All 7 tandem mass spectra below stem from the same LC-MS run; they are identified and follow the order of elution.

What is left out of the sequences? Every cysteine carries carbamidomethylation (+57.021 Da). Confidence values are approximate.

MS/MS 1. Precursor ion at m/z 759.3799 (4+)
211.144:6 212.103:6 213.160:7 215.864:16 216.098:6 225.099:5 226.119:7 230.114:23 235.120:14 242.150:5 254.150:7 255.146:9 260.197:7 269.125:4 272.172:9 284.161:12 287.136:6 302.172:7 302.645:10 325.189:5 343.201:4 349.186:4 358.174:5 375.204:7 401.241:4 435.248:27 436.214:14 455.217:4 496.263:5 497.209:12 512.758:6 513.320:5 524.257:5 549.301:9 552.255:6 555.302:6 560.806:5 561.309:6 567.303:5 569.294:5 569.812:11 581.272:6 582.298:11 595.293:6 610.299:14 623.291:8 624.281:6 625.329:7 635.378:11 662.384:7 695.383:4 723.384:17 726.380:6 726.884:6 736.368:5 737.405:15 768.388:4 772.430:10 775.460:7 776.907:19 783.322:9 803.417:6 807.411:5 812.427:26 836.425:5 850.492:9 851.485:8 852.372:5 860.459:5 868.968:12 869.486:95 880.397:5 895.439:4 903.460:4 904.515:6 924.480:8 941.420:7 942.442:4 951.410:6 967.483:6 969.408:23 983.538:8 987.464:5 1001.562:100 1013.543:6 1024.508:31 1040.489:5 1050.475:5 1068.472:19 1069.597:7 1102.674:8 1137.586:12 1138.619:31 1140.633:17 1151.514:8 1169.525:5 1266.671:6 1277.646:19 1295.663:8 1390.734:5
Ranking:
1) GTLDGHSDWVTQLATNAQHPELLLSSSR as its M+1 isotope (prob. 0.95)
Modifications: none; Chemical formula: C130H205N39O45; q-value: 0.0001; Source protein: Small ribosomal subunit protein RACK1 (EmuJ_001132500, A0A068YN68); Location: 9-36; Taxon: Echinococcus multilocularis
Ions assigned:
* 254.150 = b3-H2O
* 269.125 = int. ATN-H2O
* 287.136 = int. ATN
* 349.186 = y3
* 358.174 = int. ATNA
* 401.241 = int. LLSS
* 436.214 = y4
* 549.301 = y5
* 560.806 = y10-H2O^2
* 561.309 = y10-NH3^2
* 569.812 = y10^2
* 581.272 = b6
* 625.329 = y11-NH3^2
* 662.384 = y6
* 726.380 = y13^2
* 726.884 = y13^2 isotope
* 768.388 = y14-NH3^2
* 775.460 = y7
* 776.907 = y14^2
* 783.322 = b8
* 803.417 = y15-H2O^2
* 812.427 = y15^2
* 860.459 = y16-NH3^2
* 868.968 = y16^2
* 904.515 = y8
* 924.480 = y17-NH3^2
* 951.410 = b9-H2O
* 969.408 = b9
* 983.538 = y18^2
* 1001.562 = y9
* 1050.475 = b10-H2O
* 1068.472 = b10
* 1138.619 = y10
* 1151.514 = b11-H2O
* 1169.525 = b11
* 1266.671 = y11
* 1295.663 = y23^2

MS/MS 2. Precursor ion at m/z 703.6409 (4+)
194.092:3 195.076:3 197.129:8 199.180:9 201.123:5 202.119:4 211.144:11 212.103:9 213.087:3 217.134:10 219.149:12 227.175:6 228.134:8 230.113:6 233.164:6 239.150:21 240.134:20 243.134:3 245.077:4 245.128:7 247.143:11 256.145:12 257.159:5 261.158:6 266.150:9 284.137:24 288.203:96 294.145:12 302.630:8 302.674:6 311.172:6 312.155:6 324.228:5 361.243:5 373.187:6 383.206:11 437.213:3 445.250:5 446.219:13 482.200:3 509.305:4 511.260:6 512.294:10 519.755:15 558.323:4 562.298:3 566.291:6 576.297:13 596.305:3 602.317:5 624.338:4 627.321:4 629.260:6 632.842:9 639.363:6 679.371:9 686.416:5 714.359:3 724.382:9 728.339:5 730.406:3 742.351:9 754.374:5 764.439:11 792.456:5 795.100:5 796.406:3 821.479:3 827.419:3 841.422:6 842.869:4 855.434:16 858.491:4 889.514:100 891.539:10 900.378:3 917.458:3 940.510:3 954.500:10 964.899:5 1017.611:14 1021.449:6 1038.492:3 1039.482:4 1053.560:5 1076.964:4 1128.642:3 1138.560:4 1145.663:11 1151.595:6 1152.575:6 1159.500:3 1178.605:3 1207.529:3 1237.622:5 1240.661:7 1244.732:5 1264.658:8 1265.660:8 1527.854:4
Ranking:
1) QTVVGEGTHFIIPWVQKPIIYDIR as its M+2 isotope (prob. 0.90)
Modifications: none; Chemical formula: C133H205N33O34; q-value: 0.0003; Source protein: Prohibitin (EmuJ_000738700, A0A068Y4X6); Location: 50-73; Taxon: Echinococcus multilocularis
Ions assigned:
* 199.180 = int. II-CO
* 201.123 = int. TV
* 202.119 = y3^2
* 211.144 = int. IP
* 212.103 = b2-H2O
* 213.087 = b2-NH3
* 227.175 = int. II
* 228.134 = int. VQ
* 230.113 = b2
* 233.164 = int. FI-CO
* 256.145 = int. PW-CO
* 257.159 = int. QK
* 261.158 = int. FI
* 284.137 = int. PW
* 288.203 = y2
* 311.172 = b3-H2O
* 312.155 = b3-NH3
* 324.228 = int. IIP
* 383.206 = int. PWV
* 446.219 = b9-H2O^2
* 509.305 = y8^2
* 519.755 = b10-H2O^2
* 566.291 = y4
* 576.297 = b11-H2O^2
* 596.305 = b6-H2O
* 602.317 = int. PIIYD
* 632.842 = b12-H2O^2
* 639.363 = int. PWVQK
* 679.371 = y5
* 754.374 = b8-H2O
* 764.439 = y12^2
* 792.456 = y6
* 889.514 = y7
* 1017.611 = y8
* 1038.492 = b10-H2O
* 1039.482 = b10-NH3
* 1128.642 = y9-NH3
* 1145.663 = y9
* 1151.595 = b11-H2O
* 1152.575 = b11-NH3
* 1244.732 = y10
* 1264.658 = b12-H2O
* 1265.660 = b12-NH3
* 1527.854 = y12

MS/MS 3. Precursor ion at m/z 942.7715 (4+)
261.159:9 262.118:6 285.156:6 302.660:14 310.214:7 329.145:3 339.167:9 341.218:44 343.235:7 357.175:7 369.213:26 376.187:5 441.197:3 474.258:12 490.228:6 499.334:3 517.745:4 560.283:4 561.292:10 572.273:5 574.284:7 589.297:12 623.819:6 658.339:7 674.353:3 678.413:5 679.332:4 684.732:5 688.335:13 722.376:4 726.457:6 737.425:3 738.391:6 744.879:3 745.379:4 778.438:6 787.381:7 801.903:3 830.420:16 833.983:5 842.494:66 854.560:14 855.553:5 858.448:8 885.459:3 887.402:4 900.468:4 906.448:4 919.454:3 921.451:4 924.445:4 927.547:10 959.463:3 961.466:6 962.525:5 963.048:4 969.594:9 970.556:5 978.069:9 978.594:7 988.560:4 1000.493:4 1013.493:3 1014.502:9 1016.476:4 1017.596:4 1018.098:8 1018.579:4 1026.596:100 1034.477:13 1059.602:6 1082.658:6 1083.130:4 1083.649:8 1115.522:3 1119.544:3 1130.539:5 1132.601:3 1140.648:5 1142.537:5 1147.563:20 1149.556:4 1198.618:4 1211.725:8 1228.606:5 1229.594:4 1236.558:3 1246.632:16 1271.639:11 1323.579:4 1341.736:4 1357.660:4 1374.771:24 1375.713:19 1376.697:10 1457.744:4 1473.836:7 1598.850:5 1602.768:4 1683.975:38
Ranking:
1) FLDNVSDKDIVELNIPTGIPLVYELDKNLRPVK as its M+1 isotope (prob. 0.95)
Modifications: none; Chemical formula: C172H280N42O52; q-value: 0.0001; Source protein: phosphoglycerate mutase (2,3-diphosphoglycerate-dependent) (EmuJ_000799500, A0A068YDW9); Location: 195-227; Taxon: Echinococcus multilocularis
Ions assigned:
* 261.159 = b2
* 310.214 = int. PLV
* 329.145 = int. DNV
* 339.167 = int. ELN-H2O
* 341.218 = int. LNI
* 343.235 = y3
* 357.175 = int. ELN
* 369.213 = int. IPTG
* 376.187 = b3
* 490.228 = b4
* 499.334 = y4
* 517.745 = b9^2
* 572.273 = b5-NH3
* 574.284 = b10^2
* 589.297 = b5
* 623.819 = b11^2
* 679.332 = b12-H2O^2
* 684.732 = y18^3
* 688.335 = b12^2
* 726.457 = y6
* 737.425 = y12^2
* 744.879 = b13^2
* 745.379 = b13^2 isotope
* 801.903 = b14^2
* 833.983 = y14-NH3^2
* 842.494 = y14^2
* 854.560 = y7
* 858.448 = b15^2
* 919.454 = b8
* 927.547 = y16^2
* 978.069 = y17^2
* 1016.476 = b9-H2O
* 1017.596 = y18-H2O^2
* 1018.098 = y18-H2O^2 isotope
* 1026.596 = y18^2
* 1034.477 = b9
* 1082.658 = y9
* 1083.130 = y19^2
* 1130.539 = b10-NH3
* 1147.563 = b10
* 1229.594 = b11-NH3
* 1246.632 = b11
* 1357.660 = b12-H2O
* 1374.771 = y11
* 1473.836 = y12
* 1683.975 = y14

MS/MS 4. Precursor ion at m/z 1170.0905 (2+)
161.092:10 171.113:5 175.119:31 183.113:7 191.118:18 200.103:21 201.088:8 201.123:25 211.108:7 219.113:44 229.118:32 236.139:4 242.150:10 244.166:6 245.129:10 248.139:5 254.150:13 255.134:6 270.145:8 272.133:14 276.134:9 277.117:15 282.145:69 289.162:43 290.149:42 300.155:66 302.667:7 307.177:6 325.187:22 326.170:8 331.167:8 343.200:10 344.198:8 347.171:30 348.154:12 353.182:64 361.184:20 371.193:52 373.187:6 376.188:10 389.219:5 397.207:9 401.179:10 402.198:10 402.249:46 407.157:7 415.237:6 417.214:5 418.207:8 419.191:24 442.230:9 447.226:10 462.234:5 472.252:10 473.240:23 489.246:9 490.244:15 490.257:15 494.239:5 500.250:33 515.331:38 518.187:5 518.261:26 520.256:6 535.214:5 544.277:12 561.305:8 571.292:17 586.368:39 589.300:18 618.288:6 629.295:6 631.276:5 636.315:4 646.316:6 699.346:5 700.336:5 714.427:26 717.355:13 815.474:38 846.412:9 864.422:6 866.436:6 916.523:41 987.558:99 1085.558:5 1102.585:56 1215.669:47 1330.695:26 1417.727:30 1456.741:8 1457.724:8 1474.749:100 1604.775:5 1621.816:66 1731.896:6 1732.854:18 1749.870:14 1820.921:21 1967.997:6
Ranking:
1) EVAAFAQFGSDLDATTQALLNR as its M+1 isotope (prob. 0.99)
Modifications: none; Chemical formula: C102H160N28O35; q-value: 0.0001; Source protein: ATP synthase subunit alpha (EmuJ_000720500, A0A068Y4E4); Location: 435-456; Taxon: Echinococcus multilocularis
Ions assigned:
* 171.113 = int. VA
* 175.119 = y1
* 191.118 = int. AF-CO
* 200.103 = int. AQ
* 201.123 = a2
* 211.108 = b2-H2O
* 219.113 = int. AF
* 229.118 = b2
* 242.150 = int. VAA
* 248.139 = int. QF-CO
* 272.133 = y2-NH3
* 276.134 = int. QF
* 282.145 = b3-H2O
* 289.162 = y2
* 290.149 = int. AAF
* 300.155 = b3
* 343.200 = a4
* 347.171 = int. FAQ
* 353.182 = b4-H2O
* 361.184 = int. AAFA
* 371.193 = b4
* 389.219 = int. VAAF
* 402.198 = int. ATTQ
* 402.249 = y3
* 407.157 = int. FGSD
* 418.207 = int. AFAQ
* 494.239 = int. FAQF
* 500.250 = b5-H2O
* 515.331 = y4
* 518.261 = b5
* 561.305 = a6
* 571.292 = b6-H2O
* 586.368 = y5
* 589.300 = b6
* 699.346 = b7-H2O
* 700.336 = b7-NH3
* 714.427 = y6
* 717.355 = b7
* 815.474 = y7
* 846.412 = b8-H2O
* 864.422 = b8
* 866.436 = y16-H2O^2
* 916.523 = y8
* 987.558 = y9
* 1085.558 = y10-NH3
* 1102.585 = y10
* 1215.669 = y11
* 1330.695 = y12
* 1417.727 = y13
* 1456.741 = y14-H2O
* 1457.724 = y14-NH3
* 1474.749 = y14
* 1621.816 = y15
* 1732.854 = y16-NH3
* 1749.870 = y16
* 1820.921 = y17
* 1967.997 = y18

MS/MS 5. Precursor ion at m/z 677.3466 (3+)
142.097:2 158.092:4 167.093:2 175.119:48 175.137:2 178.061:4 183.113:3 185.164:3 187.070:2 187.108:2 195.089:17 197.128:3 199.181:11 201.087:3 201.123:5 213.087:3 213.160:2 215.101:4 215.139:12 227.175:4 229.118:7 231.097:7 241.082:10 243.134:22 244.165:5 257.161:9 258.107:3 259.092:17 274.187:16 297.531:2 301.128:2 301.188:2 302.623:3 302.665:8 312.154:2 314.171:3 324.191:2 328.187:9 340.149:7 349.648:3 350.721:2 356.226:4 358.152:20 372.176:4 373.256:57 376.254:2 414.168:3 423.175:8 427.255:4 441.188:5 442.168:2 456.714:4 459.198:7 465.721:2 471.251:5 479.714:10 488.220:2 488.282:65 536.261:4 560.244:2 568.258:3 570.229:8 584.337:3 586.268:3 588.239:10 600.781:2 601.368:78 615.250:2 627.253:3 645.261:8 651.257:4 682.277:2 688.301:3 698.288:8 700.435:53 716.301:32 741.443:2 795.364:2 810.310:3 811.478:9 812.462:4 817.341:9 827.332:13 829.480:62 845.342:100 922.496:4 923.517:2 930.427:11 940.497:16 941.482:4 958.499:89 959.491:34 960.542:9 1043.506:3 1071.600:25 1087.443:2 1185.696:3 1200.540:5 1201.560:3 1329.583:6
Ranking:
1) GHYTEGAELIEEVLDVVR as its M+1 isotope (prob. 0.99)
Modifications: none; Chemical formula: C89H141N23O31; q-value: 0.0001; Source protein: Tubulin beta-3 chain (TUB-3, Q9NFZ5); Location: 104-121; Taxon: Echinococcus multilocularis
Ions assigned:
* 158.092 = y1-NH3
* 167.093 = a2
* 175.119 = y1
* 185.164 = int. VL-CO
* 187.070 = int. EG
* 187.108 = int. DV-CO
* 195.089 = b2
* 199.181 = int. LI-CO
* 201.087 = int. AE
* 201.123 = int. EV-CO
* 213.087 = int. TE-H2O
* 213.160 = int. VL
* 215.101 = int. DV
* 215.139 = int. EL-CO
* 227.175 = int. LI
* 229.118 = int. EV
* 231.097 = int. TE
* 241.082 = int. EE-H2O
* 243.134 = int. EL
* 257.161 = y2-NH3
* 258.107 = int. EGA
* 259.092 = int. EE
* 274.187 = y2
* 301.128 = int. HY
* 301.188 = y5^2
* 314.171 = int. AEL
* 328.187 = int. VLD
* 349.648 = b7-H2O^2
* 350.721 = y6^2
* 356.226 = y3-NH3
* 358.152 = b3
* 372.176 = int. IEE
* 373.256 = y3
* 414.168 = b8-H2O^2
* 423.175 = b8^2
* 427.255 = int. AELI
* 441.188 = b4-H2O
* 459.198 = b4
* 471.251 = y4-NH3
* 479.714 = b9^2
* 488.282 = y4
* 536.261 = b10^2
* 560.244 = a5
* 570.229 = b5-H2O
* 584.337 = y5-NH3
* 588.239 = b5
* 600.781 = b11^2
* 601.368 = y5
* 627.253 = b6-H2O
* 645.261 = b6
* 688.301 = a7
* 698.288 = b7-H2O
* 700.435 = y6
* 716.301 = b7
* 811.478 = y7-H2O
* 827.332 = b8-H2O
* 829.480 = y7
* 845.342 = b8
* 941.482 = y8-NH3
* 1071.600 = y9
* 1200.540 = b11
* 1329.583 = b12

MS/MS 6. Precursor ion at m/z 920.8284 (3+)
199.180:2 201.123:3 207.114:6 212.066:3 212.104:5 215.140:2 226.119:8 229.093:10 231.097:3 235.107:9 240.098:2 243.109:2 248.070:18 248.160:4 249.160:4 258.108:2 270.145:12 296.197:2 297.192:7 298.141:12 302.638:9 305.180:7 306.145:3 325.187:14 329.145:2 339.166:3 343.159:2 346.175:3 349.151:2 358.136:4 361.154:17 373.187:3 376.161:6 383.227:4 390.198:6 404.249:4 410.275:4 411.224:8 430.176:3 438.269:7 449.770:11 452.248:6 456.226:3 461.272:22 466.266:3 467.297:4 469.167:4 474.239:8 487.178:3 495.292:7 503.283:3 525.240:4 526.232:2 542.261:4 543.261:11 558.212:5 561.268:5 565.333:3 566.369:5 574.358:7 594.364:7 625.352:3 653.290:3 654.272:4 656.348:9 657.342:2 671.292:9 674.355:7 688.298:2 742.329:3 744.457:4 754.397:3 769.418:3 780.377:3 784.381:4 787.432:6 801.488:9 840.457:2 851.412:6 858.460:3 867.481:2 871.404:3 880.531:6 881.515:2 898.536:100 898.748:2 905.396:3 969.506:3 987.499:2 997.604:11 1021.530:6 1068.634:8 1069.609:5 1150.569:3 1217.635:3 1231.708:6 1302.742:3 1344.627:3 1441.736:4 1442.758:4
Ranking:
1) SCILSLLAEQNDLAYAVPGGLIGVGTK as its M+1 isotope (prob. 0.99)
Modifications: only the fixed ones; Chemical formula: C122H203N31O39S; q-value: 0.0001; Source protein: protein-synthesizing GTPase (EmuJ_000490900, A0A068XYW2); Location: 309-335; Taxon: Echinococcus multilocularis
Ions assigned:
* 201.123 = int. LS
* 207.114 = int. AY-CO
* 212.104 = int. PGG
* 235.107 = int. AY
* 240.098 = int. EQ-H2O
* 243.109 = int. QN
* 248.070 = b2
* 248.160 = y2
* 258.108 = int. EQ
* 305.180 = y3
* 306.145 = int. AYA
* 325.187 = int. AVPG
* 329.145 = int. AEQ
* 343.159 = int. NDL
* 358.136 = int. QND
* 361.154 = b3
* 404.249 = y4
* 438.269 = int. PGGLI
* 449.770 = y10^2
* 456.226 = b4-H2O
* 461.272 = y5
* 474.239 = b4
* 487.178 = int. EQND
* 495.292 = int. PGGLIG
* 543.261 = b5-H2O
* 561.268 = b5
* 574.358 = y6
* 656.348 = b6-H2O
* 674.355 = b6
* 744.457 = y8
* 769.418 = b7-H2O
* 787.432 = b7
* 801.488 = y9
* 840.457 = b8-H2O
* 858.460 = b8
* 880.531 = y10-H2O
* 881.515 = y10-NH3
* 898.536 = y10
* 969.506 = b9-H2O
* 987.499 = b9
* 997.604 = y11
* 1068.634 = y12
* 1231.708 = y13
* 1302.742 = y14
* 1344.627 = b12

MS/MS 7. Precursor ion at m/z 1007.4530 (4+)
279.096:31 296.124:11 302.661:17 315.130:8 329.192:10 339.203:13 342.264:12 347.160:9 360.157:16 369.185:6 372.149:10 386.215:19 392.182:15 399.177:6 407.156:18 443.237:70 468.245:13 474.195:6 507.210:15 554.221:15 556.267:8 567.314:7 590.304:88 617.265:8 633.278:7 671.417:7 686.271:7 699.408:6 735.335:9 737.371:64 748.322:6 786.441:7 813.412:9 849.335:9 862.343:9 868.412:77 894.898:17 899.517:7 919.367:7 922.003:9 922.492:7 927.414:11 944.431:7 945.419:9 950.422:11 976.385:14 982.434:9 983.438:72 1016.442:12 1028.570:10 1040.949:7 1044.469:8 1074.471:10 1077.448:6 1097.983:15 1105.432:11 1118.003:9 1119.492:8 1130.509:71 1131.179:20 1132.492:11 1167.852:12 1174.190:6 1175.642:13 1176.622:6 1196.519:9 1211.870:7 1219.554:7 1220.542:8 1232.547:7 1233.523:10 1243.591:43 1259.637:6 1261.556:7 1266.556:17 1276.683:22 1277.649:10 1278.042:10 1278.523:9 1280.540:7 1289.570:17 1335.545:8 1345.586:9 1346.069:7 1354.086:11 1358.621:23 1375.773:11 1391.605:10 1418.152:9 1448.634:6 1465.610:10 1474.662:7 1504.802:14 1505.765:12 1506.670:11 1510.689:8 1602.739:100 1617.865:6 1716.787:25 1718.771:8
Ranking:
1) DIYDQGGEQALKEGGGGDFSFHNPFDIFDMFFGGGPR as its M+2 isotope (prob. 0.98)
Modifications: none; Chemical formula: C182H250N46O57S; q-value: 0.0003; Source protein: DnaJ subfamily A (EmuJ_000101800, A0A087VYQ3); Location: 63-99; Taxon: Echinococcus multilocularis
Ions assigned:
* 279.096 = int. YD
* 315.130 = int. GEQ
* 329.192 = y3
* 360.157 = int. PFD
* 369.185 = y7^2
* 372.149 = int. QGGE
* 386.215 = y4
* 392.182 = b3
* 399.177 = int. FHN
* 407.156 = int. YDQ
* 443.237 = y5
* 474.195 = int. NPFD
* 507.210 = b4
* 590.304 = y6
* 617.265 = b5-H2O
* 735.335 = int. PFDIFD
* 737.371 = y7
* 868.412 = y8
* 927.414 = y16^2
* 983.438 = y9
* 1044.469 = y18^2
* 1077.448 = b10
* 1118.003 = y19^2
* 1130.509 = y10
* 1211.870 = y34^3
* 1232.547 = y22^2
* 1243.591 = y11
* 1289.570 = y24^2
* 1345.586 = y25-NH3^2
* 1354.086 = y25^2
* 1358.621 = y12
* 1391.605 = b26^2
* 1418.152 = y26^2
* 1474.662 = y27^2
* 1602.739 = y14
* 1716.787 = y15

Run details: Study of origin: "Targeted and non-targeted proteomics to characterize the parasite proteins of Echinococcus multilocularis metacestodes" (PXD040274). Species sampled: Echinococcus multilocularis. The sample: material: metacestode vesicle tissue; method: nanoLC C18, Q Exactive, data-dependent label-free. Proteins were subjected to digestion with trypsin. Fragmentation mode: HCD.